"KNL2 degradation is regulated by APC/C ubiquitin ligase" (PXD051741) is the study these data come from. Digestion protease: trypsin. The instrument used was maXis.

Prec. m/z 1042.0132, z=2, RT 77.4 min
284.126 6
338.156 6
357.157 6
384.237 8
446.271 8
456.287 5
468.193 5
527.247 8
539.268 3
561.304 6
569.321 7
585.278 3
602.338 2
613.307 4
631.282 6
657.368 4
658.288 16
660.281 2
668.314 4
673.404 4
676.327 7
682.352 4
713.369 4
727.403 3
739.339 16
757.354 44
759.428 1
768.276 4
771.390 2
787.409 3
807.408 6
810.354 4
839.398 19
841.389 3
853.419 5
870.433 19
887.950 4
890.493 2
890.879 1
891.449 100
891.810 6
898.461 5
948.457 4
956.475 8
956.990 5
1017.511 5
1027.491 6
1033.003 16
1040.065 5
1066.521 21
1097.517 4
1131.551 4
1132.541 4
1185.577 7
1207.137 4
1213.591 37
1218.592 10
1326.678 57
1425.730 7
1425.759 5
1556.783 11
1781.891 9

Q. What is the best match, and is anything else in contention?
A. {"ATEPQMVLFNIYDDWLK": 0.99}

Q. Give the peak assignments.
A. 284.13 -> b(3)-H2O, 357.16 -> int(PQM), 446.27 -> y(3), 527.25 -> b(5), 561.30 -> y(4), 658.29 -> b(6), 676.33 -> y(5), 713.37 -> y(11) 2+, 739.34 -> b(7)-H2O, 757.35 -> b(7), 839.40 -> y(6), 853.42 -> b(8)-NH3, 870.43 -> b(8), 891.45 -> y(14) 2+, 1017.51 -> b(9), 1033.00 -> p-H2O 2+, 1066.52 -> y(8), 1131.55 -> b(10), 1213.59 -> y(9), 1326.68 -> y(10), 1425.73 -> y(11), 1556.78 -> y(12), 1781.89 -> y(14)

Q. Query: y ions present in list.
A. y3, y4, y5, y6, y8, y9, y10, y11, y12 and y14.